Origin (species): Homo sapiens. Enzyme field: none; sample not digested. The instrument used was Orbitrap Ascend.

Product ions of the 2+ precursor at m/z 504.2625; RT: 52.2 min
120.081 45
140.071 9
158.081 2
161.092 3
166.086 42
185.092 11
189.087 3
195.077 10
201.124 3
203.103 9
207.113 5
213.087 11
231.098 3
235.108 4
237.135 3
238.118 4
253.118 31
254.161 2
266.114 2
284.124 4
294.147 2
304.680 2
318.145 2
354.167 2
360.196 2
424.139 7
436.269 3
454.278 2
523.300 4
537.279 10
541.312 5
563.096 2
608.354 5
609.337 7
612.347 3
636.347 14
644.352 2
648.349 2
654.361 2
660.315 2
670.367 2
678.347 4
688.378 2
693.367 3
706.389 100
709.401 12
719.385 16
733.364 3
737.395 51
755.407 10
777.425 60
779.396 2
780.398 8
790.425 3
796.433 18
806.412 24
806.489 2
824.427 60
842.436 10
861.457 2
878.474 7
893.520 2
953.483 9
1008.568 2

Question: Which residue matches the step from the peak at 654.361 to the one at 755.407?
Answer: The step is 101.046; threonine (T) has residue mass 101.048 and matches it.

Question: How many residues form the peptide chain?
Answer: Its length is 9 residues.

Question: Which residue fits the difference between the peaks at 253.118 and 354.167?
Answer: The spacing comes out at 101.049. That corresponds to threonine (T), residue mass 101.048.

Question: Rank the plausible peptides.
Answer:
1) ETAPRVTSF (almost certain, 99%)

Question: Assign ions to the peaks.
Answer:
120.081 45 imm. F
140.071 9 unassigned
158.081 2 unassigned
161.092 3 internal TS-CO
166.086 42 y1
185.092 11 unassigned
189.087 3 internal TS
195.077 10 unassigned
201.124 3 internal VT
203.103 9 a2
207.113 5 unassigned
213.087 11 b2-H2O
231.098 3 b2
235.108 4 y2-H2O
237.135 3 unassigned
238.118 4 unassigned
253.118 31 y2
254.161 2 internal PR
266.114 2 unassigned
284.124 4 b3-H2O
294.147 2 unassigned
304.680 2 unassigned
318.145 2 unassigned
354.167 2 y3
360.196 2 unassigned
424.139 7 unassigned
436.269 3 unassigned
454.278 2 internal PRVT
523.300 4 unassigned
537.279 10 b5-H2O
541.312 5 internal PRVTS
563.096 2 unassigned
608.354 5 unassigned
609.337 7 y5
612.347 3 unassigned
636.347 14 b6-H2O
644.352 2 unassigned
648.349 2 unassigned
654.361 2 b6
660.315 2 unassigned
670.367 2 unassigned
678.347 4 unassigned
688.378 2 y6-H2O
693.367 3 unassigned
706.389 100 y6
709.401 12 unassigned
719.385 16 unassigned
733.364 3 unassigned
737.395 51 b7-H2O
755.407 10 b7
777.425 60 y7
779.396 2 unassigned
780.398 8 unassigned
790.425 3 unassigned
796.433 18 unassigned
806.412 24 unassigned
806.489 2 unassigned
824.427 60 b8-H2O
842.436 10 b8
861.457 2 unassigned
878.474 7 y8
893.520 2 unassigned
953.483 9 unassigned
1008.568 2 unassigned

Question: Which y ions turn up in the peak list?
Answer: y1, y2, y3, y5, y6, y7 and y8.